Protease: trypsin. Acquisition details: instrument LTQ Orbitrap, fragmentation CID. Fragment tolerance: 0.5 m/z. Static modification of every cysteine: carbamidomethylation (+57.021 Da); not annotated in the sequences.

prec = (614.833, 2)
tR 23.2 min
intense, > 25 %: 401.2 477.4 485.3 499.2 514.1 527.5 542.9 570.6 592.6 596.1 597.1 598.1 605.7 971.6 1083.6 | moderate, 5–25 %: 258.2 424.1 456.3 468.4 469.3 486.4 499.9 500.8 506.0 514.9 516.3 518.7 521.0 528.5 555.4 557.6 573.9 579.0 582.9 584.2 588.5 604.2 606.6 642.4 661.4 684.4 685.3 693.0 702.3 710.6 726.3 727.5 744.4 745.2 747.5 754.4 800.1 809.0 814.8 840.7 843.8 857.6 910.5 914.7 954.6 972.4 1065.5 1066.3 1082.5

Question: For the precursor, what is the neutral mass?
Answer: (m/z − 1.00728) × 2 = 1227.651 Da.

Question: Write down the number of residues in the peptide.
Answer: Residue count: 13.

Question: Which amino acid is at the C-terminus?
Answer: K, lysine.

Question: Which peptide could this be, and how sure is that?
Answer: {"SGIGGNTDPALVK": "high, 99%"}

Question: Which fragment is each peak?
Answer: 258.2 b3 | 527.5 y5 | 528.5 y5 isotope | 542.9 y11++ | 605.7 precursor-H2O++ | 642.4 y6 | 685.3 b8-NH3 | 702.3 b8 | 857.6 y8 | 971.6 y10 | 972.4 y10 isotope | 1065.5 b12-NH3 | 1066.3 b12-NH3 isotope | 1082.5 b12

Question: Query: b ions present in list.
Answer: b3, b8 and b12.